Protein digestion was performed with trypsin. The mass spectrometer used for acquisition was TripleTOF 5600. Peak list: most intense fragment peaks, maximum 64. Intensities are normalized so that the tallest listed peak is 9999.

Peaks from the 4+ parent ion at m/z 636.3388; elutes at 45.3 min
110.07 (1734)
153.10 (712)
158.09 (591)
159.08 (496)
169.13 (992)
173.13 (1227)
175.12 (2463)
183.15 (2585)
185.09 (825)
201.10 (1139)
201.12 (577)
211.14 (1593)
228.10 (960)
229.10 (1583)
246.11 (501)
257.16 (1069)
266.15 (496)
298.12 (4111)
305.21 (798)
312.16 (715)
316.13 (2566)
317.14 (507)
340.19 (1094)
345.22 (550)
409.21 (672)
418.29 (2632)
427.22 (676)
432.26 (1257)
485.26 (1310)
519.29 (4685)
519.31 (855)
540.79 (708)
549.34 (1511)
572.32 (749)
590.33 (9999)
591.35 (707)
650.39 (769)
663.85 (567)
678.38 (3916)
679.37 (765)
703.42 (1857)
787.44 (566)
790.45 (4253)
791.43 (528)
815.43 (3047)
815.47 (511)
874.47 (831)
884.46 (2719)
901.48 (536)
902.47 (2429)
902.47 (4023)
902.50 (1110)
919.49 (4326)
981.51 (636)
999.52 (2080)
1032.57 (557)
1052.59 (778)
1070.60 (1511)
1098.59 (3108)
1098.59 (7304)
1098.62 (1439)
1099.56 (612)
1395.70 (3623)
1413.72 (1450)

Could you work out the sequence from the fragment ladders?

The neutral mass is 2541.326 Da for the 4+ precursor at m/z 636.3388.

Take water plus a proton (19.018) as the start and read the y series from the C-terminus:
y1 175.12: +156.10 = R
y3 345.22: +170.10 = a gap consistent with A + V, or G + L/I
y4 432.26: +87.04 = S
y5 519.29: +87.03 = S
y6 590.33: +71.04 = A
y7 703.42: +113.09 = L/I
y8 790.45: +87.03 = S
y9 919.49: +129.04 = E
y10 1032.57: +113.08 = L/I
Remaining mass between the last y ion and MH+: 1509.76 = a gap, not read here

b ladder (N-terminus first), start = proton (1.007):
b1 418.29: +417.28 = L/I with the terminal +304.21
b2 549.34: +131.05 = M
b3 678.38: +129.04 = E
b4 815.43: +137.05 = H
b5 902.47: +87.04 = S
b6 999.52: +97.05 = P
b7 1098.59: +99.07 = V
b? 1413.72: +315.13 = a gap consistent with E + W

b 1413.72 plus y 1032.57 differs from the neutral mass plus two protons by 97.05 = P

Result: (itraq8)-LMEHSPV<gap 315.13>PLESLASS<gap 170.10>R, incomplete where a mass is shown. Read L as L or I.

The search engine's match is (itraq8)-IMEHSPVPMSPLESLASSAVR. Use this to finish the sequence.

The gap of 315.13 is PMS, calculated 315.125.
The gap of 170.10 is AV, calculated 170.106.
Its calculated mass is 2541.324 Da, and the precursor gives 2541.326.

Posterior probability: 99%
What each peak is:
y1+ 175.12
y3+ 345.22
y4+ 432.26
y5+ 519.29
y6+ 590.33
y7+ 703.42
y8+ 790.45
y9+ 919.49
y10+ 1032.57
b1+ 418.29
b2+ 549.34
b3+ 678.38
b4+ 815.43
b5+ 902.47
b6+ 999.52
b7+ 1098.59
b9++ 663.85
b10+ 1413.72
b18++ 1099.56
y1-NH3+ 158.09
y2-NH3+ 257.16
y6-H2O+ 572.32
y9-H2O+ 901.48
y9-NH3+ 902.47
b5-H2O+ 884.46
b6-H2O+ 981.51
b7-H2O++ 540.79
b10-H2O+ 1395.70
a3+ 650.39
a4+ 787.44
a5+ 874.47
a7+ 1070.60
AS internal 159.08
SL-CO internal 173.13
PL-CO internal 183.15
SP internal 185.09
SL internal 201.12
PL internal 211.14
ASS-H2O internal 228.10
PM internal 229.10
ASS internal 246.11
PMS-H2O internal 298.12
PMS internal 316.13
PLE internal 340.19
SPLE internal 427.22
imm H 110.07
intact tag 305.21